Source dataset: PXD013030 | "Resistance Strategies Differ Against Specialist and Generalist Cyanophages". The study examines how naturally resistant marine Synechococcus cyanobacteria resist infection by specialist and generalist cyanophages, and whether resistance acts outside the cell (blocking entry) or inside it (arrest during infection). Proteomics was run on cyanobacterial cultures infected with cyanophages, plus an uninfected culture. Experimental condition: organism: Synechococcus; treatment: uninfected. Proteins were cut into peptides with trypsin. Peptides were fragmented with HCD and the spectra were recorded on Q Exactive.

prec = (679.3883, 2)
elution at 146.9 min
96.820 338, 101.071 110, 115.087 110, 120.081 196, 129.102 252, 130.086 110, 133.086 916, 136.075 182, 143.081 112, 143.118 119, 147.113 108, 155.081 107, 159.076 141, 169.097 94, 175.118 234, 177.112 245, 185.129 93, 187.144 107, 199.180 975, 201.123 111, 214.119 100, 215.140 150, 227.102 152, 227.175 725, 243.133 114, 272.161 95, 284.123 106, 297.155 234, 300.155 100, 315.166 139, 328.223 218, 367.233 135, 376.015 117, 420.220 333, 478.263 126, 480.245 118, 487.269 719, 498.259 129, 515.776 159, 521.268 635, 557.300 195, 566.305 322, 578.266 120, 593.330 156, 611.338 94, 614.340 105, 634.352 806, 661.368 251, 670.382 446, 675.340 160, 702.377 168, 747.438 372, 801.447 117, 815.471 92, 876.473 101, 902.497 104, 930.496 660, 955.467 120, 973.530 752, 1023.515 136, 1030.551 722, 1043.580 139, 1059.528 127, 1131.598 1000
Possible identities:
1) LLTGPELLTGSTR | 99%
Chemical formula: C59H104N16O20
Bond coverage: 9 of 12
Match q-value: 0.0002
Fragment ions:
96.820 338 unknown, 101.071 110 unknown, 115.087 110 unknown, 120.081 196 unknown, 129.102 252 unknown, 130.086 110 unknown, 133.086 916 unknown, 136.075 182 unknown, 143.081 112 unknown, 143.118 119 unknown, 147.113 108 unknown, 155.081 107 int(GP), 159.076 141 int(TG), 169.097 94 unknown, 175.118 234 y1, 177.112 245 unknown, 185.129 93 unknown, 187.144 107 int(LT-CO), 199.180 975 a2, 201.123 111 unknown, 214.119 100 unknown, 215.140 150 int(LT), 227.102 152 int(PE), 227.175 725 b2, 243.133 114 int(EL), 272.161 95 int(LTG), 284.123 106 int(GPE), 297.155 234 unknown, 300.155 100 unknown, 315.166 139 unknown, 328.223 218 b3, 367.233 135 b4-H2O, 376.015 117 unknown, 420.220 333 y4, 478.263 126 y9-H2O 2+, 480.245 118 unknown, 487.269 719 y9 2+, 498.259 129 unknown, 515.776 159 y10 2+, 521.268 635 y5, 557.300 195 y11-H2O 2+, 566.305 322 y11 2+, 578.266 120 unknown, 593.330 156 b6-H2O, 611.338 94 b6, 614.340 105 unknown, 634.352 806 y6, 661.368 251 unknown, 670.382 446 parent-H2O 2+, 675.340 160 unknown, 702.377 168 unknown, 747.438 372 y7, 801.447 117 unknown, 815.471 92 unknown, 876.473 101 y8, 902.497 104 unknown, 930.496 660 unknown, 955.467 120 unknown, 973.530 752 y9, 1023.515 136 unknown, 1030.551 722 y10, 1043.580 139 unknown, 1059.528 127 unknown, 1131.598 1000 y11
Likely co-fragmented peptide: ADLEEVEAQLNK/2 at m/z 679.84, with y1 147.113, b3 300.155, y6 702.377, y7 801.447, y9 1059.528